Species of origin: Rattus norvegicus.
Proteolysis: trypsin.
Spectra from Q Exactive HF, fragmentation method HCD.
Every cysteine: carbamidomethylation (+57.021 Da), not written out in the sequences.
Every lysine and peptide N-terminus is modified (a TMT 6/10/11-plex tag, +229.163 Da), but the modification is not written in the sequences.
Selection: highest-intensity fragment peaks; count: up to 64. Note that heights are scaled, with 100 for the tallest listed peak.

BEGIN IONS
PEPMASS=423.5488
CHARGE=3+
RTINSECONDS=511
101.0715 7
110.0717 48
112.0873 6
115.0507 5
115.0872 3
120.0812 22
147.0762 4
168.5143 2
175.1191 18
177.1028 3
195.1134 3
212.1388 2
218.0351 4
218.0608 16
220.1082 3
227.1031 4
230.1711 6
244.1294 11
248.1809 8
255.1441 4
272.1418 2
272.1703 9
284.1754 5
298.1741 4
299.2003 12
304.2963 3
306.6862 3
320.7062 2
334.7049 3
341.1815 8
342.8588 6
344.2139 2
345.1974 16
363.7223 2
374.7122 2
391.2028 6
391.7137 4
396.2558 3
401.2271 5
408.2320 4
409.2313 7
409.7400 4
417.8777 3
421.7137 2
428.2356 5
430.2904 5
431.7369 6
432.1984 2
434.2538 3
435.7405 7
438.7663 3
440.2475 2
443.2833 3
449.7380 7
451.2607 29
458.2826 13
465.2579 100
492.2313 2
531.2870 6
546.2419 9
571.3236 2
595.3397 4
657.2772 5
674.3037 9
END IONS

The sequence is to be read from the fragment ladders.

For precursor m/z 423.5488 and charge 3+: neutral mass 1267.625 Da.

Starting from water plus a proton (19.018), the y series reads from the C-terminus:
y1 175.1191: +156.1013 = R
y2 272.1703: +97.0512 = P
y3 432.1984: +160.0281 = C(+57.02)
y4 546.2419: +114.0435 = N
y5 674.3037: +128.0618 = Q
Delta mass, final y ion to intact peptide (MH+): 594.33 = a gap (residues unknown)

b ions, from the N-terminus, starting at a proton (1.007):
b1 345.1974: +344.1901 = D with the terminal +229.16
b2 458.2826: +113.0852 = L/I
b3 595.3397: +137.0571 = H

With a calculated mass of 1267.629 Da, DLHQNCPR is the matched peptide. The ladders do not distinguish L from I.

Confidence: high, 90%
Matched peaks: Q immonium = 101.0715; H immonium = 110.0717; R-NH3 immonium = 112.0873; y1 = 175.1191; whole tag = 230.1711; y2-NH3 = 255.1441; y2 = 272.1703; b3^2 = 298.1741; b1 = 345.1974; parent-NH3^3 = 417.8777; a2 = 430.2904; y3 = 432.1984; b2 = 458.2826; y4 = 546.2419; b3 = 595.3397; y5-NH3 = 657.2772; y5 = 674.3037